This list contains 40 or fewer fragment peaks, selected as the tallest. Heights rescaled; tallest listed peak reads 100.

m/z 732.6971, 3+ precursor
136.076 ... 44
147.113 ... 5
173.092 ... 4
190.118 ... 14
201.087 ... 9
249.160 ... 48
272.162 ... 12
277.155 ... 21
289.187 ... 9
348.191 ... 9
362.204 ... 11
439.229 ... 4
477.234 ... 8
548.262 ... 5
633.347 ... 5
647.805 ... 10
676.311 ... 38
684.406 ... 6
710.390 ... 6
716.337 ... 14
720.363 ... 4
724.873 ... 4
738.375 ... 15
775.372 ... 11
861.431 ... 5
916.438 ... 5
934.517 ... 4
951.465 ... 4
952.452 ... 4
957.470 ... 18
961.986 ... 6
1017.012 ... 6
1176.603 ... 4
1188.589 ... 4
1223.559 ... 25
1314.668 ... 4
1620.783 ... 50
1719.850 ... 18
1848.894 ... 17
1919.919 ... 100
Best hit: YLAEVATGETRNSVVEDSQK [good]
Chemical formula: C92H150N26O36
Monoisotopic mass: 2195.0706 Da
Precursor mass error: -0.5 ppm
Matched intensity: 68%
Cleavages seen: 9 of 19
Neutral mass: 2195.069 Da
Residues whose order the peaks leave open: T7-E16, S18-Q19
Annotation:
- imm. Y, 136.076
- y1, 147.113
- y3-NH3²⁺, 173.092
- int AE, 201.087
- a2, 249.160
- int VAT, 272.162
- b2, 277.155
- b3, 348.191
- y3, 362.204
- b4, 477.234
- y13-NH3²⁺, 716.337
- y14²⁺, 775.372
- b9-H2O, 916.438
- y18-H2O²⁺, 951.465
- b18-H2O²⁺, 952.452
- y19²⁺, 1017.012
- y15, 1620.783
- b16, 1719.850
- y17, 1848.894
- y18, 1919.919

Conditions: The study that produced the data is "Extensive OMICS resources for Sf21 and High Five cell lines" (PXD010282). The study covers Spodoptera frugiperda and Trichoplusia ni. Sample conditions: strain: High Five; material: cells; extract: tryptic peptides, high pH reversed-phase prefractionated; method: MaxQuant Andromeda peak list, HCD FTMS. Cleaved with trypsin. Processing: isotope clusters collapsed and converted to charge 1; other peaks left as measured.